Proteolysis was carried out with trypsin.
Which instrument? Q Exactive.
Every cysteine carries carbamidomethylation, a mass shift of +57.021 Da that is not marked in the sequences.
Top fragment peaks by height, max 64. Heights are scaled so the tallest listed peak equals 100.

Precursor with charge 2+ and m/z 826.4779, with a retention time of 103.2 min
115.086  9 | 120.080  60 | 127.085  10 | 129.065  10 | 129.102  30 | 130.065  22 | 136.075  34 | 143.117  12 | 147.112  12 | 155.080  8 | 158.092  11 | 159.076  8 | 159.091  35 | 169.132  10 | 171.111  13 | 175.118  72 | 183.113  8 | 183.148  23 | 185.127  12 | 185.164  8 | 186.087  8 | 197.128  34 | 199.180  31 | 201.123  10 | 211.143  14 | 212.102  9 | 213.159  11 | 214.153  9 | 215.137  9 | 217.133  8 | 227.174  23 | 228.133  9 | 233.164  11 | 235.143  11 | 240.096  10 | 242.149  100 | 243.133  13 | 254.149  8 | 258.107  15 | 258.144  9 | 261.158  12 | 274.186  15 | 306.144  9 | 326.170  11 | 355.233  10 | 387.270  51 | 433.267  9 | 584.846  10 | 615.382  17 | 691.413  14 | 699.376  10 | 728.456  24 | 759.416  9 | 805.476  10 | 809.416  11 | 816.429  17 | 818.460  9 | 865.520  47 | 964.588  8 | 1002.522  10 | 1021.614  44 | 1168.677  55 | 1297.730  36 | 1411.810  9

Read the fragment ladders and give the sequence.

In neutral form, the 2+ precursor at m/z 826.4779 has a mass of 1650.941 Da.

The y series goes from the C-terminus, and its starting value is water plus a proton (19.018):
y1 175.118: +156.100 = R
y2 274.186: +99.068 = V
y3 387.270: +113.084 = L/I
y5 615.382: +228.112 = possibly D + L/I, or E + V, or M + P
y6 728.456: +113.074 = L/I
y7 865.520: +137.064 = H
y8 964.588: +99.068 = V
y9 1021.614: +57.026 = G
y10 1168.677: +147.063 = F
y11 1297.730: +129.053 = E
Gap between the last y ion and the whole peptide (MH+): 354.22 = unidentified residues

The b ions, taken from the N-terminus, build up from a proton (1.007):
b 129.065: +128.058 = possibly Q, or A + G
b 242.149: +113.084 = L/I
b 355.233: +113.084 = L/I

So far the sequence reads [gap 128.058]LLEFGVHL[gap 228.112]LVR, with masses in place of the unread parts. Each L may be isoleucine.

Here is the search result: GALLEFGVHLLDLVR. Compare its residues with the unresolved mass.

128.058 = GA (calculated 128.059)
228.112 = LD (calculated 228.111)
Its calculated mass is 1650.946 Da, and the precursor gives 1650.941.

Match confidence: confident
What each peak is: 242.149 (b3); 175.118 (y1); 120.080 (Imm-F); 1168.677 (y10); 387.270 (y3); 865.520 (y7); 1021.614 (y9); 1297.730 (y11); 199.180 (internal LL-CO); 728.456 (y6); 227.174 (internal LL); 615.382 (y5); 274.186 (y2); 243.133 (internal LE); 185.127 (internal AL); 213.159 (internal LV); 158.092 (y1-NH3); 584.846 (y10++); 355.233 (b4); 129.065 (b2); 433.267 (y7++); 214.153 (a3); 215.137 (internal LE-CO); 964.588 (y8); 185.164 (internal LV-CO)